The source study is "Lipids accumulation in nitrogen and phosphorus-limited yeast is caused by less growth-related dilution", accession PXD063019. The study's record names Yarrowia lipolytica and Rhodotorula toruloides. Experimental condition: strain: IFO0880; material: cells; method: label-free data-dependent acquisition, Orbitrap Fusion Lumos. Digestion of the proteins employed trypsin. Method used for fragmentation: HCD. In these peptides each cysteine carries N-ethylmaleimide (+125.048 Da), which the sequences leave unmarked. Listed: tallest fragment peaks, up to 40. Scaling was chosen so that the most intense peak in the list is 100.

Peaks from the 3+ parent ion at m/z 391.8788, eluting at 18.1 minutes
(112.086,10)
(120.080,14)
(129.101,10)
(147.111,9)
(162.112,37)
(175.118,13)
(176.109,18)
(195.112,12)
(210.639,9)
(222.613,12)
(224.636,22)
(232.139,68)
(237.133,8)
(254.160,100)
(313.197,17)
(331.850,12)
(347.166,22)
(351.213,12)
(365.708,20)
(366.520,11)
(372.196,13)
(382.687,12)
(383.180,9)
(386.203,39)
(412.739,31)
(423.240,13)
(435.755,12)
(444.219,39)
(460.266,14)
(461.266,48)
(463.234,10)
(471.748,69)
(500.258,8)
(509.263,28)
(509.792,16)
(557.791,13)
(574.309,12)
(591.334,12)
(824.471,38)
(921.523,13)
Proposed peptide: RGVFNRPN[Deamidated]GR (0.99)
Theoretical neutral mass: 1172.6163 Da; Precursor mass error: -1.5 ppm; Share of listed intensity explained: 56%; Residues the ladder does not order: G2-V3
Peak identities: int RP (254.160), b8 2+ (471.748), y2 (232.139), y4 (444.219), precursor-NH3 3+ (386.203), y9 2+ (509.263), y3 (347.166), b6 2+ (365.708), b3 (313.197), imm(F) (120.080), b4 (460.266), y1 (175.118), b5 (574.309), y4 2+ (222.613), b8-NH3 2+ (463.234), imm(R-NH3) (112.086), b9 2+ (500.258)